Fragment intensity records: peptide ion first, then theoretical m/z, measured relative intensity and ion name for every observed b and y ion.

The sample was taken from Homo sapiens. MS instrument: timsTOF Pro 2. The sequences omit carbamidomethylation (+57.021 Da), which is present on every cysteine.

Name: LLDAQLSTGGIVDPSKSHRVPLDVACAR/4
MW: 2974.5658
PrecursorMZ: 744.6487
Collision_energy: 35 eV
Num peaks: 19
342.202 56 b3
413.239 11 b4
541.298 38 b5
576.292 53 y5
647.346 27 y11^2
654.382 60 b6
741.414 49 b7
846.952 53 y15^2
901.456 29 y8
904.465 27 y16^2
953.999 60 y17^2
956.505 24 b10
1010.541 11 y18^2
1039.052 52 y19^2
1067.563 100 y20^2
1118.087 43 y21^2
1161.603 22 y22^2
1200.648 34 b23^2
1218.145 53 y23^2

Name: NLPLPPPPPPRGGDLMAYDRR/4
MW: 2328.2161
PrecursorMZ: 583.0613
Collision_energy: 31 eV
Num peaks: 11
331.220 21 y2
406.198 47 y6^2
446.247 20 y3
462.740 100 y7^2
609.310 10 y4
680.347 10 y5
752.378 63 y13^2
800.904 14 y14^2
811.388 36 y6
849.431 10 y15^2
897.957 54 y16^2

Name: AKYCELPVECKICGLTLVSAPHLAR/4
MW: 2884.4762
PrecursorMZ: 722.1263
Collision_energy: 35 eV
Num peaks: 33
200.139 58 b2
246.156 6 y2
359.240 25 y3
363.203 8 b3
376.214 16 y7^2
425.748 40 y8^2
431.710 45 b7^2
496.299 23 y4
523.233 30 b4
532.814 25 y10^2
545.766 51 b9^2
593.352 64 y5
617.867 45 y12^2
652.276 17 b5
664.389 27 y6
689.828 6 b11^2
697.882 35 y13^2
751.421 100 y7
765.360 18 b6
818.472 6 y15^2
850.489 40 y8
854.896 30 b14^2
898.487 32 y16^2
961.481 25 b8
961.962 25 b16^2
963.573 24 y9
1018.504 17 b17^2
1061.069 35 y19^2
1064.621 14 y10
1090.524 7 b9
1111.555 16 b19^2
1182.132 8 y21^2
1234.727 13 y12